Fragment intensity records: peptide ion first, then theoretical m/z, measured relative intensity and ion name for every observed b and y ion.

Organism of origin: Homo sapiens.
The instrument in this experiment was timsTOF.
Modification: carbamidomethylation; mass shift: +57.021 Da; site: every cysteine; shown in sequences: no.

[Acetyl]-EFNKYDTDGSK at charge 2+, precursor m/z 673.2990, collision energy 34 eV
1. 406.193 : 62 y4
2. 433.172 : 74 b3
3. 507.241 : 48 y5
4. 622.268 : 41 y6
5. 785.331 : 100 y7
6. 839.357 : 36 b6
7. 913.426 : 51 y8
8. 1027.469 : 68 y9

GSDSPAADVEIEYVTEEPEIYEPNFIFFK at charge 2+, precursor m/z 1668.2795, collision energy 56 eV
1. 441.250 : 100 y3
2. 912.498 : 96 y7
3. 1041.540 : 88 y8
4. 1171.511 : 46 b12
5. 1334.575 : 64 b13
6. 1672.826 : 55 y13

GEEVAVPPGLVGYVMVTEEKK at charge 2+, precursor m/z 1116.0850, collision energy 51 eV
1. 415.182 : 68 b4
2. 486.219 : 100 b5
3. 533.293 : 46 y4
4. 585.288 : 71 b6
5. 682.341 : 67 b7
6. 779.393 : 51 b8
7. 949.499 : 25 b10
8. 1183.603 : 69 y10
9. 1646.882 : 30 y15

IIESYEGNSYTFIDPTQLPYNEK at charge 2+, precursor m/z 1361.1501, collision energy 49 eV
1. 650.314 : 100 y5
2. 763.398 : 36 y6
3. 993.452 : 80 b9
4. 1317.668 : 31 y11
5. 1632.743 : 47 b14

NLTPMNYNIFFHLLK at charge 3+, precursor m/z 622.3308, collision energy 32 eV
1. 228.134 : 31 b2
2. 329.182 : 63 b3
3. 373.281 : 76 y3
4. 510.340 : 79 y4
5. 516.305 : 36 y8^2
6. 654.859 : 38 y10^2
7. 657.408 : 56 y5
8. 671.318 : 33 b6
9. 720.379 : 50 y11^2
10. 768.905 : 86 y12^2
11. 804.477 : 98 y6
12. 819.429 : 73 y13^2
13. 859.940 : 27 b14^2
14. 917.561 : 100 y7
15. 1031.604 : 41 y8
16. 1061.508 : 38 b9
17. 1308.710 : 25 y10

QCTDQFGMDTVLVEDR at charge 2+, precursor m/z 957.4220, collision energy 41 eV
1. 289.096 : 35 b2
2. 290.146 : 46 y2
3. 390.144 : 23 b3
4. 419.188 : 34 y3
5. 505.171 : 55 b4
6. 518.257 : 34 y4
7. 631.341 : 56 y5
8. 633.230 : 19 b5
9. 730.409 : 35 y6
10. 780.298 : 28 b6
11. 831.457 : 13 y7
12. 837.320 : 20 b7
13. 946.484 : 100 y8
14. 1077.525 : 16 y9
15. 1083.387 : 13 b9
16. 1134.546 : 17 y10
17. 1281.614 : 17 y11

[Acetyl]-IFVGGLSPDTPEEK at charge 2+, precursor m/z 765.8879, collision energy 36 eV
1. 276.155 : 29 y2
2. 303.170 : 59 b2
3. 402.239 : 23 b3
4. 405.198 : 32 y3
5. 459.260 : 32 b4
6. 502.251 : 20 y4
7. 516.282 : 51 b5
8. 603.298 : 24 y5
9. 629.366 : 37 b6
10. 716.398 : 39 b7
11. 718.325 : 14 y6
12. 813.451 : 11 b8
13. 815.378 : 76 y7
14. 902.410 : 100 y8
15. 928.477 : 8 b9
16. 1015.494 : 17 y9
17. 1029.525 : 15 b10
18. 1072.516 : 25 y10
19. 1129.537 : 64 y11
20. 1228.606 : 31 y12
21. 1255.620 : 20 b12
22. 1375.674 : 13 y13
23. 1384.663 : 10 b13

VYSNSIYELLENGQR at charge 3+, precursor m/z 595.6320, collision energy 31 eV
1. 303.178 : 46 y2
2. 360.199 : 93 y3
3. 474.242 : 88 y4
4. 551.246 : 56 b5
5. 603.284 : 100 y5
6. 664.330 : 22 b6
7. 716.369 : 56 y6
8. 718.362 : 29 y12^2
9. 829.453 : 30 y7
10. 956.436 : 25 b8
11. 958.495 : 47 y8
12. 1069.520 : 30 b9
13. 1121.559 : 28 y9
14. 1234.643 : 40 y10

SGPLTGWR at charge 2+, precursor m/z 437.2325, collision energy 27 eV
1. 242.114 : 34 b3
2. 361.198 : 32 y2
3. 418.220 : 35 y3
4. 456.245 : 27 b5
5. 519.267 : 100 y4
6. 632.352 : 58 y5
7. 729.404 : 25 y6
8. 786.426 : 26 y7

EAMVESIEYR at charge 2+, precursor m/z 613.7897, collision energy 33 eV
1. 332.127 : 17 b3
2. 338.182 : 24 y2
3. 431.196 : 12 b4
4. 467.225 : 15 y3
5. 560.238 : 8 b5
6. 580.309 : 15 y4
7. 647.271 : 7 b6
8. 667.341 : 100 y5
9. 760.355 : 9 b7
10. 796.384 : 41 y6
11. 889.397 : 7 b8
12. 895.452 : 68 y7
13. 1026.492 : 13 y8
14. 1097.530 : 9 y9

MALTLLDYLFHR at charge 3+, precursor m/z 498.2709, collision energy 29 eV
1. 459.246 : 53 y3
2. 530.301 : 90 b5
3. 572.330 : 60 y4
4. 645.864 : 47 y10^2
5. 735.394 : 39 y5
6. 850.421 : 100 y6
7. 963.505 : 32 y7

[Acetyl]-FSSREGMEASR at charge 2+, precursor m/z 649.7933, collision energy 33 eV
1. 364.150 : 78 b3
2. 462.231 : 42 y4
3. 520.251 : 67 b4
4. 649.294 : 76 b5
5. 650.293 : 100 y6
6. 779.335 : 41 y7
7. 935.436 : 76 y8

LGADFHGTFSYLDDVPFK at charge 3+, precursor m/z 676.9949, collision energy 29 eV
1. 294.181 : 48 y2
2. 391.234 : 55 y3
3. 417.224 : 73 y7^2
4. 490.302 : 45 y4
5. 517.241 : 59 b10^2
6. 542.271 : 59 y9^2
7. 598.772 : 67 b11^2
8. 605.329 : 81 y5
9. 615.806 : 76 y10^2
10. 641.304 : 31 b6
11. 655.314 : 48 b12^2
12. 698.326 : 45 b7
13. 720.356 : 80 y6
14. 770.341 : 60 b14^2
15. 833.440 : 25 y7
16. 894.417 : 100 y15^2
17. 929.936 : 52 y16^2
18. 946.442 : 29 b9
19. 958.447 : 88 y17^2
20. 996.504 : 29 y8
21. 1033.474 : 65 b10
22. 1083.536 : 25 y9
23. 1196.537 : 28 b11
24. 1230.604 : 56 y10
25. 1388.673 : 34 y12
26. 1525.732 : 15 y13

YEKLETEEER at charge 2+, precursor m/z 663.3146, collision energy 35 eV
1. 293.113 : 51 b2
2. 304.162 : 100 y2
3. 421.208 : 31 b3
4. 433.204 : 69 y3
5. 534.292 : 74 b4
6. 562.247 : 46 y4
7. 663.294 : 78 y5
8. 663.335 : 90 b5
9. 764.383 : 30 b6
10. 792.337 : 92 y6
11. 905.421 : 58 y7
12. 1033.516 : 52 y8
13. 1151.510 : 20 b9
14. 1162.559 : 57 y9